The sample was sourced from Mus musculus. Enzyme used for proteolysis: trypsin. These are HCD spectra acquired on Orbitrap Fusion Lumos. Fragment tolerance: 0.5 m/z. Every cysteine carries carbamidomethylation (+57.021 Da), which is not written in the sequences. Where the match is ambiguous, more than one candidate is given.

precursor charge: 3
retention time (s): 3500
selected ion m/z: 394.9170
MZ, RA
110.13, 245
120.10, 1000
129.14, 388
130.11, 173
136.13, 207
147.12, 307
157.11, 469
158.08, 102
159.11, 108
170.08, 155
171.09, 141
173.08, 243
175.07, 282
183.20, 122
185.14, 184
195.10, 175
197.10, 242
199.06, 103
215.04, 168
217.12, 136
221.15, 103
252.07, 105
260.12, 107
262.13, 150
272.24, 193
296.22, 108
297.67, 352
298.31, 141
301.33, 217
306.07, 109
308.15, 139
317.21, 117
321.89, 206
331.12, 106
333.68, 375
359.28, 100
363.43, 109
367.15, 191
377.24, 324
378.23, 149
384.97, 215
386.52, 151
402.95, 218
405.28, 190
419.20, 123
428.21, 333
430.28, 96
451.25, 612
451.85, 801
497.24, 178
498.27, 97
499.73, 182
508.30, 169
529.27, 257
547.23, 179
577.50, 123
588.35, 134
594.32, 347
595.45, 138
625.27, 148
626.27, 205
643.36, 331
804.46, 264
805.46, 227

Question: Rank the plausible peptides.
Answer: AIPPPLPPKPR (near certain)

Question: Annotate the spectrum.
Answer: 451.25: y8^2+; 157.11: a2 or y1-H2O; 333.68: y9^3+; 297.67: y5^2+; 594.32: y5; 175.07: y1; 804.46: y7; 402.95: y7^2+; 272.24: y2; 185.14: b2; 499.73: y9^2+; 497.24: y4; 595.45: y5 isotope

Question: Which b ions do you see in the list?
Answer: b2.

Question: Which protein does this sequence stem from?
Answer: Mitogen-activated protein kinase kinase kinase kinase 5 (Map4k5, Q8BPM2), residues 387 to 397.